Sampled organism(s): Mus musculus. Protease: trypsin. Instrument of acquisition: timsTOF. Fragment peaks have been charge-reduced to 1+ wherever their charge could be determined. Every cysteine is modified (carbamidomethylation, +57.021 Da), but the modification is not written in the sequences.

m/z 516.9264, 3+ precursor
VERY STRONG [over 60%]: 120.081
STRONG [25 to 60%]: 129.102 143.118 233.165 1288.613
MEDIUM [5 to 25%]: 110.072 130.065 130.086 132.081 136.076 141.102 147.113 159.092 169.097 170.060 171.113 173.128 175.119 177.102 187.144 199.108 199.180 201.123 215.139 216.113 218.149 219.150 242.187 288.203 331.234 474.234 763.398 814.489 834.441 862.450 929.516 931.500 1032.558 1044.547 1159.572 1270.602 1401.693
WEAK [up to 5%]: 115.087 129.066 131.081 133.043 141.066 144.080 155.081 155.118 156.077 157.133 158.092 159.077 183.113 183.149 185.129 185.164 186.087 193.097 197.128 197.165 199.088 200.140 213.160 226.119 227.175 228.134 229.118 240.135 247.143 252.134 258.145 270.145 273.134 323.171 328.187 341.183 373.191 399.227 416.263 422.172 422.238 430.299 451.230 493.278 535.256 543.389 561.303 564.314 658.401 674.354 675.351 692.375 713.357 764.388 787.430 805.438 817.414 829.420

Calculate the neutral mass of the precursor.
1547.757 Da, calculated as (m/z − 1.00728) × 3.

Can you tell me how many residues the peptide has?
12 residues long.

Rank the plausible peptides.
1. FLEDDDRLEQIR (secure, 99%)

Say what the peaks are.
120.08 = F immonium, 158.09 = y1-NH3, 175.12 = y1, 233.17 = a2, 288.20 = y2, 416.26 = y3, 814.49 = y6, 929.52 = y7, 1044.55 = y8, 1159.57 = y9, 1270.60 = y10-H2O, 1288.61 = y10, 1401.69 = y11

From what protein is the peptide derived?
Tryptophan--tRNA ligase, cytoplasmic (Wars1, P32921), residues 410 to 421.

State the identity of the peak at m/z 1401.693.
m/z 1401.693 is labelled y11, which refers to the last 11 residues (LEDDDRLEQIR), charge 1+.